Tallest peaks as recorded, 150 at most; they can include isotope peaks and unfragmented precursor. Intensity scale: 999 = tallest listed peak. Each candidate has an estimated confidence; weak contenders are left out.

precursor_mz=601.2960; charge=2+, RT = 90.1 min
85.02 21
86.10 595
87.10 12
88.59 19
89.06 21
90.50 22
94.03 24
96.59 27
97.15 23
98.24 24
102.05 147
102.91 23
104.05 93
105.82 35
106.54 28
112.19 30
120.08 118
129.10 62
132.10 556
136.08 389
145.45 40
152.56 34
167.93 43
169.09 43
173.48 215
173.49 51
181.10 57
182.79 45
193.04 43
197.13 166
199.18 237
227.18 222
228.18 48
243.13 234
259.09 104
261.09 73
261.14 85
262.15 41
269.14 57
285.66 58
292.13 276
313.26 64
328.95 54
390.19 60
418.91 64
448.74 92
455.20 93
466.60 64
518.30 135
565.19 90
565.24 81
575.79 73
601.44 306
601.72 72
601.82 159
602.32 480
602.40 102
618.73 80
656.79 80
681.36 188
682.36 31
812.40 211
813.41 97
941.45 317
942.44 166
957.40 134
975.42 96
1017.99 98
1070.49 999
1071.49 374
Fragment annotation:
- 132.10: y1
- 261.14: y2
- 390.19: y3
- 975.42: y7
- 227.18: b2
- 518.30: b4
- 681.36: b5
- 812.40: b6
- 941.45: b7
- 1070.49: b8
- 243.13: y2-H2O
- 957.40: y7-H2O
- 199.18: a2
- 259.09: internal EE
- 261.09: internal ME
- 292.13: internal YQ
- 455.20: internal YQY
- 86.10: imm. L/I
- 102.05: imm. E
- 104.05: imm. M
- 136.08: imm. Y
- 87.10: imm. L/I iso1
- 228.18: b2 iso1
- 682.36: b5 iso1
- 813.41: b6 iso1
- 1071.49: b8 iso1
Match: IIYQYMEEI
Probability: 0.99
Chemical formula: C56H84N10O17S | Monoisotopic mass: 1200.5737 Da | Precursor error: +3.1 ppm | Share of listed intensity explained: 62% | Bonds covered: 6 of 8 | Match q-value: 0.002 | Protein match: Squalene synthase (FDFT1, P37268) | Location: 337-345 | Protein's organism: Homo sapiens | Observed mass: 1200.577 Da | Order taken from the database: Y3-Q4

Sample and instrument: The sample is from Homo sapiens. Conditions of this sample: run type: fraction series; strain: SK-N-MC expressing HLA-A*02:01; material: cells; health: Ewing sarcoma; treatment: untreated; extract: HLA class I peptides (bb7.2 immunoprecipitation); fraction: 8. The peptides under study were measured in the absence of a protease digestion step. Data were collected on Orbitrap Fusion.